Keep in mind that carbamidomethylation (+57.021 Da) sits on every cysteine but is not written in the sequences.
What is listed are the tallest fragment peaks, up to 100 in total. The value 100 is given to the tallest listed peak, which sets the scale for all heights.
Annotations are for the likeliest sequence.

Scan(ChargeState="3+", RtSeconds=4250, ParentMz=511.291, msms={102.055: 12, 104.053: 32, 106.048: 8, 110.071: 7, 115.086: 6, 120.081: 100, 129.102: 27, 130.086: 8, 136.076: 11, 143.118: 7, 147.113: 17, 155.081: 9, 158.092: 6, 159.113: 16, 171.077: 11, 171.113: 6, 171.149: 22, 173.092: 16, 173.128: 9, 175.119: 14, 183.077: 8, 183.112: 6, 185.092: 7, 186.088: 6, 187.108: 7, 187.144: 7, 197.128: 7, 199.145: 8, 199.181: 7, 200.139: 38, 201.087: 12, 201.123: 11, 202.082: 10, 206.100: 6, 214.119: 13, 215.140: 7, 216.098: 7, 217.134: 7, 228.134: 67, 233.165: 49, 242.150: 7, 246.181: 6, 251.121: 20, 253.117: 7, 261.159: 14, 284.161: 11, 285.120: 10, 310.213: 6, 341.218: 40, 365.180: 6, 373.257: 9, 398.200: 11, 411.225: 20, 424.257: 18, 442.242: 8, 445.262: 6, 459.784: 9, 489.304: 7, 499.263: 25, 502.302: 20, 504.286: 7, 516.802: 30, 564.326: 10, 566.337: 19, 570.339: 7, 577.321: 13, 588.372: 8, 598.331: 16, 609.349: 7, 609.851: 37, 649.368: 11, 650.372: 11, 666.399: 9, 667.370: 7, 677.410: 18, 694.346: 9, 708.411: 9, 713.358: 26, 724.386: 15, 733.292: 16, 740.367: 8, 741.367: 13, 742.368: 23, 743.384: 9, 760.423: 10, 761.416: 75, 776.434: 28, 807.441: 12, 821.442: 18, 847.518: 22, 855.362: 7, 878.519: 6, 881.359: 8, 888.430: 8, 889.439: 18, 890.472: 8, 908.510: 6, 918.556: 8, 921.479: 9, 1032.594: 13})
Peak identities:
- y1, 175.119
- y4, 564.326
- y5, 677.410
- y7, 847.518
- y7 2+, 424.257
- y8, 918.556
- y8 2+, 459.784
- y9, 1032.594
- y9 2+, 516.802
- y10 2+, 566.337
- y11 2+, 609.851
- y12 2+, 666.399
- b2, 201.087
- b8, 742.368
- y1-NH3, 158.092
- y3-NH3 2+, 217.134
- b2-H2O, 183.077
- a1, 102.055
- a2, 173.092
- int AGI, 242.150
- int IIN, 341.218
- imm(F), 120.081
Candidate peptides: {"EALSVNAGIINKFR": "confident"}
Modified residues: none | Formula: C68H114N20O20 | Share of listed intensity explained: 29% | Backbone bonds with an ion: 10 of 13 | Neutral mass: 1530.851 Da
Likely interfering peptide: VVEHECTPSILGMVDKVK, 4+, precursor 511.02. Ions: y1 147.113, b2 199.145, y2 246.181, y4 489.304, y5 588.372, y7 776.434, b7 855.362

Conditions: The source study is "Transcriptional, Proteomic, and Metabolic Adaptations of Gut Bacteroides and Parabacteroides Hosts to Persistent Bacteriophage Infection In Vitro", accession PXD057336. Digest: trypsin. Instrument = Orbitrap Exploris 480; fragmentation = HCD.